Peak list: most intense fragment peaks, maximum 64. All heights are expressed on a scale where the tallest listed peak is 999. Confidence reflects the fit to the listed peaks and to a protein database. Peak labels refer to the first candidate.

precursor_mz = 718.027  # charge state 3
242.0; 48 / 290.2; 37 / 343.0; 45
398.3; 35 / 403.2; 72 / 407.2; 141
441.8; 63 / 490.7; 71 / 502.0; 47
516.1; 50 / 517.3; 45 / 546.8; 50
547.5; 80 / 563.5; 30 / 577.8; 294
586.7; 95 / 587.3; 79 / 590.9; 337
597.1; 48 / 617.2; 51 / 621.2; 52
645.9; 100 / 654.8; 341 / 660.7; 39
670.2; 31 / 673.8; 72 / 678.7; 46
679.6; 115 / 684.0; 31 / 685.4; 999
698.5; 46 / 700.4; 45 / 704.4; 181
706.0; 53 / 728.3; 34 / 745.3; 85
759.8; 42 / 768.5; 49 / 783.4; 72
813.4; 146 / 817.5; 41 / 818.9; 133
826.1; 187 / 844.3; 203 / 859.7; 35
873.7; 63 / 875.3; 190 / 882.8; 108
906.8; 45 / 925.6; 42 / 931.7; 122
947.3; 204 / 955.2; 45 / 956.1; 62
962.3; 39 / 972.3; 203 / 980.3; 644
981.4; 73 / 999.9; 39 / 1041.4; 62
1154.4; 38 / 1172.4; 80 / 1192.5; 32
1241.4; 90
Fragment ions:
parent-H3PO4+++ 685.4
y8 980.3
y11++ 654.8
y10++ 590.9
b10-H2O++ 577.8
y16-H2O++ or y16-NH3++ 947.3
b8 972.3
b7 844.3
b15++ 875.3
y12++ 704.4
y7 813.4
y7++ 407.2
b14++ 818.9
b16++ 931.7
b16-H3PO4++ or y15++ 882.8
y11-H2O++ 645.9
b10++ 586.7
b11-H3PO4 1241.4
b6 745.3
y9++ 547.5
b10 1172.4
y5 587.3
y8 13C 981.4
b13++ 783.4
y3 403.2
y8++ 490.7
y8-H3PO4++ 441.8
b9-H2O 1041.4
y16++ 956.1
b11-H3PO4++ 621.2
b5 617.2
y4 516.1
y13++ 768.5
b2 242.0
b4 502.0
y16-H3PO4++ 906.8
y8-H2O 962.3
y2 290.2
b6-NH3 728.3
Candidates: {"IQFLDQVQSLS[Phospho]PEALLDR": "very strong"}
Modified residues: phosphorylation on S11 | Explained intensity: 82% | Bonds covered: 13 of 17 | Protein's organism: Mus musculus | Observed mass: 2151.059 Da | Order taken from the database: I1-Q2, F3-L4, P12-E13, D17-R18

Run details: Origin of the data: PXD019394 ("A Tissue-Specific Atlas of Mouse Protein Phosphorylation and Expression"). The sample was sourced from Mus musculus. Conditions of this sample: run type: fraction series; material: testis; extract: phosphopeptides, SCX-IMAC enrichment; fraction: 3. For digestion, trypsin was used. How were the spectra acquired? On LTQ Orbitrap, using CID. Fragment m/z values are accurate only to about 0.5.